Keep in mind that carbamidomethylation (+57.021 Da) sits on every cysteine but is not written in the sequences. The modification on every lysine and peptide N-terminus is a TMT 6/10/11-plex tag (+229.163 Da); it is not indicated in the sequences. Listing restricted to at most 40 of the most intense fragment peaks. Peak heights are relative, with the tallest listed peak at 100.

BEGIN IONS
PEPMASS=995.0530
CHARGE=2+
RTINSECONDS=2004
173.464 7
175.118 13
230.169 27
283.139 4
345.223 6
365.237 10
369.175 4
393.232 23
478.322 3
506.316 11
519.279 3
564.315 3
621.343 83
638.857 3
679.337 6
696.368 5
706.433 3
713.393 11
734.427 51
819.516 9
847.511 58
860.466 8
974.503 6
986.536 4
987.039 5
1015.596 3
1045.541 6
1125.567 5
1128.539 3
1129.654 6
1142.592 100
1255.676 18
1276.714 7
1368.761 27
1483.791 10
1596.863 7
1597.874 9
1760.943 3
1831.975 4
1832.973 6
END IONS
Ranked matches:
1. YLDLLPANFPAAEVAR | high
Formula: C90[13C]4H146N21[15N]O25; Calculated mass: 1988.0934 Da; Intensity explained: 92%; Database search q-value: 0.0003; Protein: Protein transport protein SEC31 (CTHT_0002660, G0RZE3); Species: Chaetomium thermophilum; Neutral mass: 1988.091 Da
What each peak is: y1 (175.118) | intact tag (230.169) | internal-PAN (283.139) | y3 (345.223) | a1 (365.237) | internal-PAAE (369.175) | b1 (393.232) | a2 (478.322) | b2 (506.316) | b3 (621.343) | y7-NH3 (696.368) | a4 (706.433) | y7 (713.393) | b4 (734.427) | a5 (819.516) | b5 (847.511) | y8 (860.466) | y9 (974.503) | prec-NH3^2 (986.536) | prec-NH3^2+i (987.039) | b7 (1015.596) | y10 (1045.541) | y11-NH3 (1125.567) | y11 (1142.592) | y12 (1255.676) | b9 (1276.714) | y13 (1368.761) | y14 (1483.791) | y15 (1596.863) | y15+i (1597.874)

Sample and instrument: The sample derives from Thermochaetoides thermophila. Sample details: strain: CGMCC 3.17990; material: mycelium; medium: CCM medium; time: 3 days growth; temperature: 30, 50 and 55 °C mixed in one TMT set; fraction: 13. The digestion used trypsin. Run on Q Exactive Plus, fragmented with HCD.